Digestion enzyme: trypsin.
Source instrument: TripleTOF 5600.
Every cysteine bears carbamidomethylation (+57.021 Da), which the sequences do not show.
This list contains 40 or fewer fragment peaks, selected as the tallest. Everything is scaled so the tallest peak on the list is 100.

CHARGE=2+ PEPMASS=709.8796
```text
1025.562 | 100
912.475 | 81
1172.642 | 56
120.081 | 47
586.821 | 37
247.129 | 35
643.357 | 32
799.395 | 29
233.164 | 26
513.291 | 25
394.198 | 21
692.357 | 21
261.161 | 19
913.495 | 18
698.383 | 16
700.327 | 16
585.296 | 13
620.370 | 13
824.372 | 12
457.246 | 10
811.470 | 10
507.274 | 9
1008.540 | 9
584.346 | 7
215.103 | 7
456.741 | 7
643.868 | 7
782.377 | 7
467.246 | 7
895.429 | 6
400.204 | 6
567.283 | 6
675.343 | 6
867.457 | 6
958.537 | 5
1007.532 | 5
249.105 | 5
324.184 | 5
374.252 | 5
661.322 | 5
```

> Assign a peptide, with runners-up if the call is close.
DVNKQDVLLFID
Reliability: firm

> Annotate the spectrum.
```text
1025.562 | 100 b_9
912.475 | 81 b_8
1172.642 | 56 b_10
120.081 | 47 Imm-F
586.821 | 37 b_10^2
247.129 | 35 y_2
643.357 | 32 b_11^2
799.395 | 29 b_7
233.164 | 26 int(LF-CO)
513.291 | 25 b_9^2
394.198 | 21 y_3
692.357 | 21 none
261.161 | 19 int(LF)
913.495 | 18 none
698.383 | 16 none
700.327 | 16 b_6
585.296 | 13 b_5
620.370 | 13 y_5
824.372 | 12 none
457.246 | 10 b_4
811.470 | 10 none
507.274 | 9 y_4
1008.540 | 9 b_9-NH3
584.346 | 7 none
215.103 | 7 b_2
456.741 | 7 b_8^2
643.868 | 7 none
782.377 | 7 b_7-NH3
467.246 | 7 none
895.429 | 6 none
400.204 | 6 b_7^2
567.283 | 6 b_5-H2O
675.343 | 6 none
867.457 | 6 none
958.537 | 5 none
1007.532 | 5 b_9-H2O
249.105 | 5 none
324.184 | 5 none
374.252 | 5 none
661.322 | 5 none
```

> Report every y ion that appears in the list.
y2, y3, y4 and y5.

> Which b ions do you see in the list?
b2, b4, b5, b6, b7, b8, b9, b10 and b11.

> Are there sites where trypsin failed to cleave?
1 in total, after K4.

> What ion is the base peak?
The annotation at m/z 1025.562 is b_9, which stands for the first 9 residues (DVNKQDVLL), charge 1+.